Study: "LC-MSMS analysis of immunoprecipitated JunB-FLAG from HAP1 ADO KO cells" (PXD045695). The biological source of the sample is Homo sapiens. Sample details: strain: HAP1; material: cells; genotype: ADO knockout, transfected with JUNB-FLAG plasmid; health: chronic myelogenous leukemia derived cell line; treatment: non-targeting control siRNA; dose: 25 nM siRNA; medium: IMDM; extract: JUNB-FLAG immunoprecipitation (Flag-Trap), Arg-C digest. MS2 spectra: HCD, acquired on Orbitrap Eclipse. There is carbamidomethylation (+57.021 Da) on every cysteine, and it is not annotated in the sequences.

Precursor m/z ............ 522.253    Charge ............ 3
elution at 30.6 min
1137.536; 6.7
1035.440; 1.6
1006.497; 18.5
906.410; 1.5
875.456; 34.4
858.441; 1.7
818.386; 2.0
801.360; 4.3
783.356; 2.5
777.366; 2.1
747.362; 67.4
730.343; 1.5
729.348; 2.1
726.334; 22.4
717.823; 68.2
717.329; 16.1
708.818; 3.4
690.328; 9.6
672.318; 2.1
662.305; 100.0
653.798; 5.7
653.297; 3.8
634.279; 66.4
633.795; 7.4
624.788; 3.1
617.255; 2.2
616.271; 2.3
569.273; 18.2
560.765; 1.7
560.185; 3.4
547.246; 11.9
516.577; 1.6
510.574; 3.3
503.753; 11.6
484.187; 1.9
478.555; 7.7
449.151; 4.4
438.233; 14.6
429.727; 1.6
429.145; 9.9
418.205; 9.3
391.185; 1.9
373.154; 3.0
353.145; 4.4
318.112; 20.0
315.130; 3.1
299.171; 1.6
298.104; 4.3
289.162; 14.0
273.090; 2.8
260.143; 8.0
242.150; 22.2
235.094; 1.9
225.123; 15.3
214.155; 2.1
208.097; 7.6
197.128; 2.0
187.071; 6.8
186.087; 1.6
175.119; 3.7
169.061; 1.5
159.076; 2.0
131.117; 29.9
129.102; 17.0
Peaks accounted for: y1 +R at 175.119, y2 +N at 289.162, y3 +E at 418.205, y4 +E at 547.246, y5 +S at 634.279, y6 +L at 747.362, y7 +K at 875.456, y7^2 at 438.233, y8 +M at 1006.497, y8^2 at 503.753, y9 +M at 1137.536, y9^2 at 569.273, y10^2 +E at 633.795, y11^2 +G at 662.305, y12^2 +Q at 726.334, b2 +LQ at 242.150, b3 +G at 299.171, b7 at 818.386, y5-18 at 616.271, y5-17 at 617.255, y6-18 at 729.348, y6-17 at 730.343, y9-17^2 at 560.765, y10-18^2 at 624.788, y11-18^2 at 653.297, y12-18^2 at 717.329, y12-17^2 at 717.823, b2-17 at 225.123, b7-17 at 801.360, a2 at 214.155, precursor-17^3 at 516.577, int. GE-28 at 159.076, int. GE-18 at 169.061, int. QG at 186.087, int. GE at 187.071, int. MK at 260.143, int. QGE at 315.130, int. GEM at 318.112, int. MMK at 391.185, int. GEMM at 449.151, y11-18^2 M+1 at 653.798
Ranking:
1) LQGEMMKLSEENR: 0.99
PTMs: none
Calculated mass: 1563.7385 Da
Share of listed intensity explained: 83%
Bonds covered: 12 of 12
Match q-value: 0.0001
Source protein: Vesicle-associated membrane protein-associated protein A (VAPA, Q9P0L0)
Location: 182-194
Species: Homo sapiens
Precursor neutral mass: 1563.737 Da
Order taken from the database: none